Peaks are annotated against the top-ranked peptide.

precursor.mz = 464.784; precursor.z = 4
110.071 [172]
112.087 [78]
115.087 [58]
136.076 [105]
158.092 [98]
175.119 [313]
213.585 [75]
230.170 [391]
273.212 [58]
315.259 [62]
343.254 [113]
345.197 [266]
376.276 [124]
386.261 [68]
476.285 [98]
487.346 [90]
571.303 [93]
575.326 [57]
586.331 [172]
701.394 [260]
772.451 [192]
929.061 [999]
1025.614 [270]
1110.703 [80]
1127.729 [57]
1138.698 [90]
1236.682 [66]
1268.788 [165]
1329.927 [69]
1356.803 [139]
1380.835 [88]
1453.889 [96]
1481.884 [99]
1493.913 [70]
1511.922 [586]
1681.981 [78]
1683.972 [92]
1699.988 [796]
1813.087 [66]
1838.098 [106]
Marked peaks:
- y1, 175.119
- y4, 476.285
- y6, 701.394
- y9, 1268.788
- y11, 1511.922
- b1, 345.197
- b8, 1380.835
- b9, 1481.884
- y1-NH3, 158.092
- y5-H2O, 586.331
- y11-H2O, 1493.913
- b3-NH3, 571.303
- b5-NH3, 1025.614
- b6-NH3, 1138.698
- a9, 1453.889
- imm. R-NH3, 112.087
- intact tag, 230.170
Top candidate: [TMT6plex]-DSRPK[TMT6plex]LPQTLSR - 99%
Modifications: a TMT 6/10/11-plex tag on the N-terminus and a TMT 6/10/11-plex tag on K5
Matched intensity: 46%
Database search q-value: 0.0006
Protein match: Anterior gradient protein 2 homolog (AGR2, O95994)
Species: Homo sapiens
Observed mass: 1855.107 Da
Residues the ladder does not order: S2-R3, P4-L6, P7-Q8, L10-S11

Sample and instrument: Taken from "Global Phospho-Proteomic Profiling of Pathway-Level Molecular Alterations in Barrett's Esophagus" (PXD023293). This sample is of Homo sapiens origin. The proteins were cleaved with trypsin. Acquired on Q Exactive HF-X. Charge deconvolution was applied to those fragments whose charge was readable.